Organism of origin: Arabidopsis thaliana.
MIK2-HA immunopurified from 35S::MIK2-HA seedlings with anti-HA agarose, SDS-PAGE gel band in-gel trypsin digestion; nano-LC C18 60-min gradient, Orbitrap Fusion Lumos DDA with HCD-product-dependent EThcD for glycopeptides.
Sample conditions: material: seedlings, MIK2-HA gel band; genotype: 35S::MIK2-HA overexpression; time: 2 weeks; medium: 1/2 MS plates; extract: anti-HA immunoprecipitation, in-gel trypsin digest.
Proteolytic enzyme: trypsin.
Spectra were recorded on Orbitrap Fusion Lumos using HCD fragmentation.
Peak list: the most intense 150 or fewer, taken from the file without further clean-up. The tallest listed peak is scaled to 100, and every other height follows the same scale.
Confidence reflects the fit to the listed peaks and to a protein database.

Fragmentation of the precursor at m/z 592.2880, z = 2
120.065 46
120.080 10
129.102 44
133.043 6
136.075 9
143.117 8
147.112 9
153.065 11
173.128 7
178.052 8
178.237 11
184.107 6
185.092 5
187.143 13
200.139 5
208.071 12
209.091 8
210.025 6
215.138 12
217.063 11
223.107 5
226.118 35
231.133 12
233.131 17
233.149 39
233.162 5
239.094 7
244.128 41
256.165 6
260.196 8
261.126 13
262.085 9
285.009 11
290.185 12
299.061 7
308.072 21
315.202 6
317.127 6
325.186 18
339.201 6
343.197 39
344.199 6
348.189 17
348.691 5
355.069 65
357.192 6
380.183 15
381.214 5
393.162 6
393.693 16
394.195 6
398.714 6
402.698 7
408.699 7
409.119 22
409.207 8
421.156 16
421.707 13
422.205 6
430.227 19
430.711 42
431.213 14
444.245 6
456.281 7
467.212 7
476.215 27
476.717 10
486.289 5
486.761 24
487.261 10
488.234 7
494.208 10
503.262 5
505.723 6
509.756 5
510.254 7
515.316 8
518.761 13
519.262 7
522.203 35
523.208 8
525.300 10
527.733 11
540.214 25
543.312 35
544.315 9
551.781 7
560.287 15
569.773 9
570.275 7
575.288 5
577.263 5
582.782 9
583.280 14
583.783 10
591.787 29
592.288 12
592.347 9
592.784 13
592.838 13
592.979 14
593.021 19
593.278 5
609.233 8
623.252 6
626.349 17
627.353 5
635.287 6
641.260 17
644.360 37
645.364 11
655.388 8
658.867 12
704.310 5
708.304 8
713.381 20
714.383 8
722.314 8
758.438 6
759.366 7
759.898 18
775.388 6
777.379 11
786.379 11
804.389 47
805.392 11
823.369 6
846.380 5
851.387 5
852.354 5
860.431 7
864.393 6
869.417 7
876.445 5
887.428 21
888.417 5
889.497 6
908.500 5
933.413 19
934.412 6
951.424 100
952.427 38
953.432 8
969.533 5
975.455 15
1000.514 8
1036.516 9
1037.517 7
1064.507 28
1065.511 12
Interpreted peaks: 120.07: y(1) +T, 233.15: y(2) +I, 380.18: y(3) +M[Oxidation], 540.21: y(4) +C[Carbamidomethyl], 641.26: y(5) +T, 244.13: b(2) +DK, 343.20: b(3) +V, 430.23: b(4) +S, 543.31: b(5) +L, 644.36: b(6) +T, 804.39: b(7) +C[Carbamidomethyl], 402.70: b(7) 2+, 951.42: b(8) +M[Oxidation], 476.22: b(8) 2+, 1064.51: b(9) +I, 215.14: y(2)-H2O, 522.20: y(4)-H2O, 577.26: y(5)-CH4SO, 623.25: y(5)-H2O, 777.38: y(7)-CH4SO, 823.37: y(7)-H2O, 876.45: y(8)-CH4SO, 226.12: b(2)-H2O, 325.19: b(3)-H2O, 525.30: b(5)-H2O, 626.35: b(6)-H2O, 786.38: b(7)-H2O, 393.69: b(7)-H2O 2+, 887.43: b(8)-CH4SO, 933.41: b(8)-H2O, 467.21: b(8)-H2O 2+, 1000.51: b(9)-CH4SO, 315.20: a(3), 515.32: a(5), 1036.52: a(9), 560.29: precursor-CH4SO 2+, 583.28: precursor-H2O 2+, 592.29: precursor 2+, 233.13: M[Oxidation]I-CO internal, 261.13: M[Oxidation]I internal, 262.09: TC[Carbamidomethyl] internal, 308.07: C[Carbamidomethyl]M[Oxidation] internal, 409.12: TC[Carbamidomethyl]M[Oxidation] internal, 421.16: C[Carbamidomethyl]M[Oxidation]I internal, 133.04: Imm-C(cam), 344.20: b(3) 13C, 394.20: b(7)-H2O 2+ 13C, 476.72: b(8) 2+ 13C, 523.21: y(4)-H2O 13C, 544.32: b(5) 13C, 583.78: precursor-H2O 2+ 13C, 627.35: b(6)-H2O 13C, 645.36: b(6) 13C, 805.39: b(7) 13C, 934.41: b(8)-H2O 13C, 952.43: b(8) 13C, 953.43: b(8) 13C2, 1037.52: a(9) 13C, 1065.51: b(9) 13C
Rank 1: DKVSLTC[Carbamidomethyl]M[Oxidation]IT
Chance of being right: 0.99
Theoretical neutral mass: 1182.5624 Da; Share of listed intensity explained: 54%; Precursor neutral mass: 1182.561 Da; Cleavage: one end was not made by the enzyme